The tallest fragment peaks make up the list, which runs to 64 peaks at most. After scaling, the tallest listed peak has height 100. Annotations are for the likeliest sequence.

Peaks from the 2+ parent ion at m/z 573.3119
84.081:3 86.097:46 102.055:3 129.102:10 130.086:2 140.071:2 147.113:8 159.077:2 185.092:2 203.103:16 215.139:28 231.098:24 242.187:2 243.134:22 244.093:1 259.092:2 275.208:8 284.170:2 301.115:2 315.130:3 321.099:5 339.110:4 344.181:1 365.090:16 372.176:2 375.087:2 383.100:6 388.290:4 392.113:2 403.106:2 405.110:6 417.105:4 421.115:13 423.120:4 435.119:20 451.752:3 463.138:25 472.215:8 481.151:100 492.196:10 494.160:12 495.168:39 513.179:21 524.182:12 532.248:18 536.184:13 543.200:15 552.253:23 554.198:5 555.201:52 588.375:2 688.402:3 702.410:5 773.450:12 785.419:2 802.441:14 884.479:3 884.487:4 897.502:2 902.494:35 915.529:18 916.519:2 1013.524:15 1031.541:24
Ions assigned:
imm. K-NH3	84.081
imm. L/I	86.097
imm. E	102.055
y1-H2O	129.102
y1-NH3	130.086
y1	147.113
a2	203.103
b2	231.098
y2	275.208
b3	344.181
y3	388.290
y6	688.402
y7-NH3	785.419
y7	802.441
y8	915.529
Shortlist:
1. TEINDANLKK - high
Modifications: none
Elemental formula: C48H84N14O18
Theoretical neutral mass: 1144.6088 Da
Precursor error: +0.4 ppm
Matched intensity: 21%
Bonds covered: 6 of 9
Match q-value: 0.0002
Residues whose order the peaks leave open: T1-E2, D5-N7

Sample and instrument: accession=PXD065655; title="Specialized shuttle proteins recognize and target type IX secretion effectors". This sample is of Flavobacterium johnsoniae origin. The sample: strain: CJ1827 (streptomycin-resistant derivative of ATCC 17061); material: cell lysate; medium: Casitone Yeast Extract (CYE); extract: anti-GFP co-immunoprecipitation after DSSO cross-linking. The digestion used trypsin. Instrument: Q Exactive Plus. These are deconvoluted peaks, so an ion of higher charge, the precursor included, can appear at its 1+ m/z.